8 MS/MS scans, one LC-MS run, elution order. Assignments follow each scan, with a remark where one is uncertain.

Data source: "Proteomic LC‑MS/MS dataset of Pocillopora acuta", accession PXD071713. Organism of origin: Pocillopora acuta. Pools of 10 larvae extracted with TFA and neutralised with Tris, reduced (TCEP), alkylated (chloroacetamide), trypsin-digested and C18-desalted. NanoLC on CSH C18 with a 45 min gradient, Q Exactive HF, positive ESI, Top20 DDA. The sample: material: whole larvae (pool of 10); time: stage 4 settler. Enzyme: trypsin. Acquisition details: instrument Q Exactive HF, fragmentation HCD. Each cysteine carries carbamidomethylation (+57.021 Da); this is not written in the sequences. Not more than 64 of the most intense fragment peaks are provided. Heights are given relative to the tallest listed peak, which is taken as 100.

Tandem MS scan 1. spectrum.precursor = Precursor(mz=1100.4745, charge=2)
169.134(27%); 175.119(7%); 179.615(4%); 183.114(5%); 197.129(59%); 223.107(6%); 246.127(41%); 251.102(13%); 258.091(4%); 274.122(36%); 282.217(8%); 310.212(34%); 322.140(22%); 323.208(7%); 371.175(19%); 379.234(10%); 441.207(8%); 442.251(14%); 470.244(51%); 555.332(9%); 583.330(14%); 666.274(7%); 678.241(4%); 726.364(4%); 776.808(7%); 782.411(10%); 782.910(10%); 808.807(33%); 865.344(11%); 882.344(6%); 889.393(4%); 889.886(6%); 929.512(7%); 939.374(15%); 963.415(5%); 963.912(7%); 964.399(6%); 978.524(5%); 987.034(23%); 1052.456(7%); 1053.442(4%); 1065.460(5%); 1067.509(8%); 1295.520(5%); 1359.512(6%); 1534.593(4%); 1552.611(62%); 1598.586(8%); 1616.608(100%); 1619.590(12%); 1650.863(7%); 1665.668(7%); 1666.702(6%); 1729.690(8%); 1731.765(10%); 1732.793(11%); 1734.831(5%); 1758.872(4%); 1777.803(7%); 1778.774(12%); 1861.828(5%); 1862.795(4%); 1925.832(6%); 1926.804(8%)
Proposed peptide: CLPVIPCCM(+15.99)LGSETCEEK picked at isotope +1
Confidence in the match: secure
Other contenders: n/a
Modifications: oxidation on M9 | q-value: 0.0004 | Precursor neutral mass: 2198.934 Da (M+1 peak) | Stretches of unproven order: C1-L2, P6-C7, C8-M9, S12-E13, T14-K18
Matched peaks: 666.27 = y5, 882.34 = y7, 939.37 = y8, 1052.46 = y9, 1359.51 = y11, 1616.61 = y13, 808.81 = y13^2, 1729.69 = y14, 865.34 = y14^2, 1925.83 = y16, 963.42 = y16^2, 274.12 = b2, 371.18 = b3, 470.24 = b4, 583.33 = b5, 1295.52 = y11-64, 1552.61 = y13-64, 1598.59 = y13-18, 776.81 = y13-64^2, 246.13 = a2, 442.25 = a4, 555.33 = a5, 169.13 = PV-28 internal, 197.13 = PV internal, 258.09 = PC internal, 310.21 = LPV internal, 678.24 = PCCM(+15.99)L internal, 963.91 = y16^2+i

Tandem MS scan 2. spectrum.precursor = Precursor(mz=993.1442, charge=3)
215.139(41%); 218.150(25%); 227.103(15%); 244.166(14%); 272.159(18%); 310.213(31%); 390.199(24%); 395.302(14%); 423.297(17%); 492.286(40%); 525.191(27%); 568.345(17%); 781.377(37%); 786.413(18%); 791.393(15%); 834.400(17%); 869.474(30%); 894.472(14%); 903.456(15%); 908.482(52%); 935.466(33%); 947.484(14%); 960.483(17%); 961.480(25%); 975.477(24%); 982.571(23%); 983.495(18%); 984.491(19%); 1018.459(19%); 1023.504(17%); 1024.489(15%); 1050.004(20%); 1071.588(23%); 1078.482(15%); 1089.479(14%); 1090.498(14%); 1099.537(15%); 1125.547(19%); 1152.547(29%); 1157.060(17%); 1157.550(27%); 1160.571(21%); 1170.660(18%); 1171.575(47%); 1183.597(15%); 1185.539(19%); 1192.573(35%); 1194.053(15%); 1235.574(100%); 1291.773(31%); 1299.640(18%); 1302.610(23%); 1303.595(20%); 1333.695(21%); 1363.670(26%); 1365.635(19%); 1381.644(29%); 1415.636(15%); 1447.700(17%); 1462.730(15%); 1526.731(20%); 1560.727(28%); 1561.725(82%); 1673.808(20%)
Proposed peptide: TLGTGYADVDNPVFYKPNTCM(+15.99)LLGDAK picked at isotope +1
Confidence in the match: secure
Other contenders: n/a
Modifications: oxidation on M21 | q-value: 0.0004 | Precursor neutral mass: 2976.411 Da (M+1 peak) | Stretches of unproven order: T1-L2, G5-Y6, D10-N11, P12-V13, P17-N18, T19-L23, G24-D25
Matched peaks: 218.15 = y2, 390.20 = y4, 1024.49 = y9, 1235.57 = y11, 1363.67 = y12, 1526.73 = y13, 1673.81 = y14, 935.47 = y16^2, 1050.00 = y18^2, 1099.54 = y19^2, 1157.06 = y20^2, 1192.57 = y21^2, 1302.61 = y23^2, 1381.64 = y25^2, 215.14 = b2, 272.16 = b3, 1415.64 = b26^2, 960.48 = y9-64, 1171.58 = y11-64, 1462.73 = y13-64, 983.50 = y17-18^2, 1160.57 = y21-64^2, 1089.48 = b11-18, 244.17 = a3, 961.48 = y9-64+i

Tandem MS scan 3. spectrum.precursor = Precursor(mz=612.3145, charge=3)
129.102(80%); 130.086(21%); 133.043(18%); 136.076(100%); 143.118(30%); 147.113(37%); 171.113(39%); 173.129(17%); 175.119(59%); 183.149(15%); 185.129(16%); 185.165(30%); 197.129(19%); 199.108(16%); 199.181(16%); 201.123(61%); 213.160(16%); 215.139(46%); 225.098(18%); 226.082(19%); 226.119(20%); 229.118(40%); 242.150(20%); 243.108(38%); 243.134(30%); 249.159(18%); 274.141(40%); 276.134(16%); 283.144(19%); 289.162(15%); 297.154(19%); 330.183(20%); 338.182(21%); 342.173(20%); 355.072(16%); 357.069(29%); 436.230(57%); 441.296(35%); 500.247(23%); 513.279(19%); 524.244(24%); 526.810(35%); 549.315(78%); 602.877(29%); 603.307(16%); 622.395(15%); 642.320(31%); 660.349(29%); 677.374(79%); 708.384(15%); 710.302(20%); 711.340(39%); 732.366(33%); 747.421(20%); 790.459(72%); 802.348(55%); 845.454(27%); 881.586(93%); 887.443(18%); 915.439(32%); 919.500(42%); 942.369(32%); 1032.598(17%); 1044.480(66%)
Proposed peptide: QRLDECLELQLFNR picked at isotope +1
Confidence in the match: secure
Other contenders: n/a
Modifications: only the fixed ones | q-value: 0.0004 | Precursor neutral mass: 1833.922 Da (M+1 peak) | Stretches of unproven order: Q1-D4
Matched peaks: 175.12 = y1, 289.16 = y2, 436.23 = y3, 549.32 = y4, 677.37 = y5, 790.46 = y6, 919.50 = y7, 513.28 = b4, 642.32 = b5, 802.35 = b6, 915.44 = b7, 1044.48 = b8, 660.35 = y5-17, 887.44 = a7, 133.04 = imm(C(cam))

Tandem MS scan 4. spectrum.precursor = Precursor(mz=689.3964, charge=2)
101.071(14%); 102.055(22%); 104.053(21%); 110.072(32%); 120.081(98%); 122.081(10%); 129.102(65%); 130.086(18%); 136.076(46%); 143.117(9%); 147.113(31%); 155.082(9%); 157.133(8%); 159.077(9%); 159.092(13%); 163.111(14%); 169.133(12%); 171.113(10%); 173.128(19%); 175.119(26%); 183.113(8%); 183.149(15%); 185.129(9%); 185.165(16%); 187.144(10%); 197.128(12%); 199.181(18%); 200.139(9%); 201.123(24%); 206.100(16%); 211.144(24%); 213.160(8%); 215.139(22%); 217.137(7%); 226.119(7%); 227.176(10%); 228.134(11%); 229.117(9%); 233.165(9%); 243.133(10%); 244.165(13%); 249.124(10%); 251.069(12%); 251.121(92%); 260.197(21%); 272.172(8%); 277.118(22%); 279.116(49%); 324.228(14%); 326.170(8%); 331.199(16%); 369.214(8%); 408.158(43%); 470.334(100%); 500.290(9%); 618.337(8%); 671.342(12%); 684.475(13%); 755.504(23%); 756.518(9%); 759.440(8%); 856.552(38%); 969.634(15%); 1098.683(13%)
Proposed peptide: MFELTATIPIIK picked at isotope +1
Confidence in the match: secure
Other contenders: n/a
Modifications: none | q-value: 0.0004 | Precursor neutral mass: 1376.778 Da (M+1 peak) | Stretches of unproven order: M1-F2, A6-I8, P9-I10
Matched peaks: 147.11 = y1, 260.20 = y2, 470.33 = y4, 755.50 = y7, 856.55 = y8, 969.63 = y9, 1098.68 = y10, 279.12 = b2, 408.16 = b3, 129.10 = y1-18, 130.09 = y1-17, 251.12 = a2, 183.15 = IP-28 internal, 187.14 = LT-28 internal, 197.13 = LT-18 internal, 199.18 = II-28 internal, 211.14 = IP internal, 215.14 = LT internal, 227.18 = II internal, 243.13 = EL internal, 249.12 = FE-28 internal, 277.12 = FE internal, 324.23 = IPI internal, 102.06 = imm(E), 104.05 = imm(M), 120.08 = imm(F)

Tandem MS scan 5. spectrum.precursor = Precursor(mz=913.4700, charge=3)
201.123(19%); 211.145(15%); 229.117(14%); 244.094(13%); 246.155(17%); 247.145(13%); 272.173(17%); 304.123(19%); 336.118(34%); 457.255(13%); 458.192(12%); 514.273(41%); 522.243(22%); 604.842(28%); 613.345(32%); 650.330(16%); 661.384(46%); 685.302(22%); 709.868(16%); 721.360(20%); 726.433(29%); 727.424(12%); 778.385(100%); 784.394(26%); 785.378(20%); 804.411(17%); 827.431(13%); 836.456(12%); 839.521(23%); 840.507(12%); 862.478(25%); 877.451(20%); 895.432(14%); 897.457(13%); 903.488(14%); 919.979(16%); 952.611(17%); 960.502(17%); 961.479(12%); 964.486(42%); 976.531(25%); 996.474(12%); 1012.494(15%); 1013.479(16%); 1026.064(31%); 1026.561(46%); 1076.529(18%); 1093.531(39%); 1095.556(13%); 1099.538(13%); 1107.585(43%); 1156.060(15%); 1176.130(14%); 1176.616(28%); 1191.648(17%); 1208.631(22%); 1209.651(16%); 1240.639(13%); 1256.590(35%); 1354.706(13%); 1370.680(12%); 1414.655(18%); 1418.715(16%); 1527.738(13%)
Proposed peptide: SSYIM(+15.99)NSTIAGIEDADVLLIVGANPR picked at isotope +3
Confidence in the match: probable
Other contenders: n/a
Modifications: oxidation on M5 | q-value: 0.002 | Precursor neutral mass: 2737.388 Da (M+3 peak) | Stretches of unproven order: S1-I9, A10-V17, A23-N24, P25-R26
Matched peaks: 272.17 = y2, 457.26 = y4, 514.27 = y5, 613.35 = y6, 726.43 = y7, 839.52 = y8, 952.61 = y9, 1013.48 = b9

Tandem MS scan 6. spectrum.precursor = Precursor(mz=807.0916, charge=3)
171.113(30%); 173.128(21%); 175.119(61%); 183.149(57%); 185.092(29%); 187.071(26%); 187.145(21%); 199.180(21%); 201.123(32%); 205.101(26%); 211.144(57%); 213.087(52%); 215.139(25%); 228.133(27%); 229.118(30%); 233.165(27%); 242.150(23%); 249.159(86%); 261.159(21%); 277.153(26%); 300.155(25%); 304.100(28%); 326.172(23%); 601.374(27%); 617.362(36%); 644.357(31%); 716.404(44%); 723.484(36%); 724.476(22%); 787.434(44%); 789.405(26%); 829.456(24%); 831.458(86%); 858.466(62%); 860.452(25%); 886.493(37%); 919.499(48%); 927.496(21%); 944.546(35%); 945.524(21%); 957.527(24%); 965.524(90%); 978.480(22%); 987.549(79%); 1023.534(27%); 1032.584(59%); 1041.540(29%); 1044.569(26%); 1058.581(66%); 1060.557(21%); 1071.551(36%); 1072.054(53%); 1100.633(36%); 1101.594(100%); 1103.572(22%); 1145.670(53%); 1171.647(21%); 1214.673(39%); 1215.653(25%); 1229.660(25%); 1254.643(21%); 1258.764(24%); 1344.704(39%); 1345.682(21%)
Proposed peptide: YLPDPLDFDKIGSVAADIIAER picked at isotope +1
Confidence in the match: secure
Other contenders: n/a
Modifications: none | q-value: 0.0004 | Precursor neutral mass: 2418.253 Da (M+1 peak) | Stretches of unproven order: Y1-L2, P3-D4, P5-L6, D7-K10, I18-E21
Matched peaks: 175.12 = y1, 601.37 = y5, 716.40 = y6, 787.43 = y7, 858.47 = y8, 957.53 = y9, 1044.57 = y10, 1101.59 = y11, 1214.67 = y12, 860.45 = y16^2, 965.52 = y18^2, 1071.55 = y20^2, 277.15 = b2, 249.16 = a2, 242.15 = VAA internal, 300.16 = ADI internal, 326.17 = LPD internal, 1072.05 = y20^2+i

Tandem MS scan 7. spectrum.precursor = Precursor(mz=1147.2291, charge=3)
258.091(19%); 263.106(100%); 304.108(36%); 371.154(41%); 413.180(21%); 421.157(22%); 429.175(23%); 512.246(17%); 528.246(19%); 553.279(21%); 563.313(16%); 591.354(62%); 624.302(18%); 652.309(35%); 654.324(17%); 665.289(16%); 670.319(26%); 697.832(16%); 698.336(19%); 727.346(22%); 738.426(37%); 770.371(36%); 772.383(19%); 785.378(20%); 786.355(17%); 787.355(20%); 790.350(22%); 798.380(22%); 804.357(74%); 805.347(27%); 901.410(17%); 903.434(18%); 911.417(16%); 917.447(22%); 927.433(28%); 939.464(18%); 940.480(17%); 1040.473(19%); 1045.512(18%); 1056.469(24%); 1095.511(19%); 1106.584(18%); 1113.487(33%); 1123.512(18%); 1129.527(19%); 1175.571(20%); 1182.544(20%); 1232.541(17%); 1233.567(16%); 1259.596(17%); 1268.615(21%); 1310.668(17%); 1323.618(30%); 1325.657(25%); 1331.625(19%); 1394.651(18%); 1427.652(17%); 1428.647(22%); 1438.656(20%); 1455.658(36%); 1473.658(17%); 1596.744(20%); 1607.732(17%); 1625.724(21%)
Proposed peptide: DFHYQVLSQGSSPLAFLEEHIENYVECVK picked at isotope +1
Confidence in the match: uncertain
Other contenders: n/a
Precursor neutral mass: 3438.665 Da (M+1 peak)
Matched peaks: 911.42 = y7, 1040.47 = y8, 1045.51 = y17^2, 1268.62 = y22^2, 263.11 = b2, 790.35 = b6, 903.43 = b7, 1175.57 = b10, 1259.60 = y22-18^2, 1331.63 = b12-18, 1428.65 = b13-18, 1394.65 = b24-17^2

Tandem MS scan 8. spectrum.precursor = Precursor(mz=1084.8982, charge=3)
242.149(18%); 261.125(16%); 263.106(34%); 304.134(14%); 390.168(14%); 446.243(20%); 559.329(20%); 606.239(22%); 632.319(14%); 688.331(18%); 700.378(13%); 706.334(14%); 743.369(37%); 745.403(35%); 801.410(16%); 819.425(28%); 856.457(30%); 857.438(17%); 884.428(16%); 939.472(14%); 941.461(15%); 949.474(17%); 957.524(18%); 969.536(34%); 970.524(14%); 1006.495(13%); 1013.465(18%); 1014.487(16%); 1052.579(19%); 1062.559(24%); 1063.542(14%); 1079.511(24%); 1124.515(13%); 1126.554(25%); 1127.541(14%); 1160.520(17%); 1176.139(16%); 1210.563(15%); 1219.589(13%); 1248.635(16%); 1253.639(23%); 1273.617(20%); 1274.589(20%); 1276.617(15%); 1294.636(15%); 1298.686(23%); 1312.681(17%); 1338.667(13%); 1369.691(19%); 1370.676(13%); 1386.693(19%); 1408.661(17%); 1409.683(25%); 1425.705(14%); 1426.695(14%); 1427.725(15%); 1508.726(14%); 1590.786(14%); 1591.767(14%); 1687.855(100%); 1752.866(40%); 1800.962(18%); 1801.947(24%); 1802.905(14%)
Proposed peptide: FGLQLWPGYSTSILPYETDILLSADVSHK picked at isotope +2
Confidence in the match: probable
Other contenders: n/a
Modifications: none | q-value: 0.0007 | Precursor neutral mass: 3251.673 Da (M+2 peak) | Stretches of unproven order: F1-Q4, P7-Y9, S10-S12, T18-I20, S23-K29
Matched peaks: 743.37 = y7, 856.46 = y8, 969.54 = y9, 1298.69 = y12, 1427.73 = y13, 1590.79 = y14, 1687.86 = y15, 1800.96 = y16, 957.52 = y17^2, 1253.64 = y23^2, 446.24 = b4, 559.33 = b5, 745.40 = b6, 1062.56 = b9, 390.17 = PYE internal, 606.24 = PYETD internal